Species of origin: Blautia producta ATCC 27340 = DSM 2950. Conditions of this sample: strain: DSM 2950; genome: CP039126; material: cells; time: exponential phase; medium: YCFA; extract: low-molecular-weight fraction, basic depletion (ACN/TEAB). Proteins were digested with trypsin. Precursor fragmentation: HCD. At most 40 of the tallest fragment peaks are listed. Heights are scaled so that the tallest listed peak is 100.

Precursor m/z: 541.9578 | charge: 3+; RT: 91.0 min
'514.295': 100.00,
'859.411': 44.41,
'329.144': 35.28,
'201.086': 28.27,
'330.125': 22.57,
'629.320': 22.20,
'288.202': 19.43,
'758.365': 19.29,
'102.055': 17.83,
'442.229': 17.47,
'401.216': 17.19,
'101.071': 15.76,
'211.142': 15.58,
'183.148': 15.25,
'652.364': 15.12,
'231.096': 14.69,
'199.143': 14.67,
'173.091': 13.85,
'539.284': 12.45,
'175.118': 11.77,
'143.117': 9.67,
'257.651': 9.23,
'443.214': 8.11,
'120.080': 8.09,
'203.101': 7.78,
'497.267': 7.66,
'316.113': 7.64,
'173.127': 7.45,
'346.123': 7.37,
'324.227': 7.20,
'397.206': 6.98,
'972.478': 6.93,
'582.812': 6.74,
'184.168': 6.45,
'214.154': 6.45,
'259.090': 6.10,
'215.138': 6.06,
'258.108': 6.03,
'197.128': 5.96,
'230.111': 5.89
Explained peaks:
m/z 101.071: imm(Q)
m/z 102.055: imm(E)
m/z 173.091: a2
m/z 175.118: y1
m/z 183.148: internal IP-28
m/z 197.128: internal IT-18
m/z 201.086: b2
m/z 203.101: internal TE-28
m/z 211.142: internal IP
m/z 215.138: internal IT
m/z 230.111: internal EQ-28
m/z 231.096: internal TE
m/z 257.651: y4^2+
m/z 258.108: internal EQ
m/z 288.202: y2
m/z 324.227: internal IPL
m/z 329.144: b3
m/z 346.123: internal TED
m/z 442.229: b4
m/z 497.267: y4-17
m/z 514.295: y4
m/z 539.284: b5
m/z 582.812: y10-18^2+
m/z 629.320: y5
m/z 652.364: b6
m/z 758.365: y6
m/z 859.411: y7
Candidates, best first:
* AEQIPLITEDPELR, 99%
PTMs: none
Molecular formula: C71H118N18O25
Calculated mass: 1622.8516 Da
Precursor error: +0.0 ppm
Intensity explained: 79%
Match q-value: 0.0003
Source protein: Rpn family recombination-promoting nuclease/putative transposase (GXM18_22530, A0ABX6JCY8)
Protein's organism: Blautia producta
Precursor neutral mass: 1622.852 Da